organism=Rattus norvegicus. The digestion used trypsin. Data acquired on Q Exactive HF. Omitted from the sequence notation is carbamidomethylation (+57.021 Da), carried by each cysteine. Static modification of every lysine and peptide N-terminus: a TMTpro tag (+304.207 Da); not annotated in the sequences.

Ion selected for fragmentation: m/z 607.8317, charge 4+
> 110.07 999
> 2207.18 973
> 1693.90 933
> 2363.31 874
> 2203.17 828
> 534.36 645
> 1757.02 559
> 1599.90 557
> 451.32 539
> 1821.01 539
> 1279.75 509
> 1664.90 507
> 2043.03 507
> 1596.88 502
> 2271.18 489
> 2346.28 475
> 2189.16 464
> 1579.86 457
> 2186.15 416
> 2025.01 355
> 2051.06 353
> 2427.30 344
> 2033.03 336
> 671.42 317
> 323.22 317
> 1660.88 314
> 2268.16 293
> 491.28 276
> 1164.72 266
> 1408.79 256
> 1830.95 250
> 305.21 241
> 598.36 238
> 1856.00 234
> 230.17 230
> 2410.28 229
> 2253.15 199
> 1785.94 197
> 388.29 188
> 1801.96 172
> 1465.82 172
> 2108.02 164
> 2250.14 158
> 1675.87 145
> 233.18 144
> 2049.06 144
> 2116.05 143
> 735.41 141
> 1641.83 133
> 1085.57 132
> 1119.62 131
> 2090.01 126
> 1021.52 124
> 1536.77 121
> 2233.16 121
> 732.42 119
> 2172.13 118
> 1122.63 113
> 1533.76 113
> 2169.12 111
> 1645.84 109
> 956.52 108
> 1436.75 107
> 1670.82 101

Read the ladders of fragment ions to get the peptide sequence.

The precursor ion at m/z 607.8317 carries charge 4+, so its neutral mass is 2427.298 Da.

y ladder (C-terminus first), start = water + proton (19.018):
y1 451.32: +432.30 = K(+304.21)
y2 598.36: +147.04 = M(+15.99)
y3 735.41: +137.05 = H
Between the last y ion and the whole peptide (MH+): 1692.89 = an unassigned stretch

The b-ion series, read from the N-terminus, with a start of 1.007 (one proton):
b? 491.28: +490.27 = a gap, perhaps W, or A + D, or E + G, after taking off the terminal +304.21
b? 732.42: +241.14 = a gap, perhaps L/I + Q
b? 1164.72: +432.30 = K(+304.21)
b? 1279.75: +115.03 = D
b? 1408.79: +129.04 = E
b? 1465.82: +57.03 = G
b? 1579.86: +114.04 = N
b? 1693.90: +114.04 = N
b? 1830.95: +137.05 = H
The whole peptide (MH+ - H2O) lies 579.34 above the last b ion, matching a gap, perhaps K(+304.21) + M(+15.99)

What the steps support is (490.27 Da)(241.14 Da)KDEGNNHM[+15.9949]K; they leave the rest open.

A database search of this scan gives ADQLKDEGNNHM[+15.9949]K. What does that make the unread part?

[+304.2071]-AD accounts for the 490.27 gap (calc. 490.271).
QL accounts for the 241.14 gap (calc. 241.143).
The peptide's calculated mass is 2427.300 Da.

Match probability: 99%
Peak annotations: imm(H) at 110.07 | tag ion at 305.21 | y1 at 451.32 | b2 at 491.28 | y2-CH4SO at 534.36 | y2 at 598.36 | y3-CH4SO at 671.42 | b4 at 732.42 | y3 at 735.41 | y6-CH4SO at 956.52 | y7-CH4SO at 1085.57 | b5 at 1164.72 | b6 at 1279.75 | b7 at 1408.79 | b8 at 1465.82 | b9 at 1579.86 | b10-H2O at 1675.87 | b10 at 1693.90 | b11 at 1830.95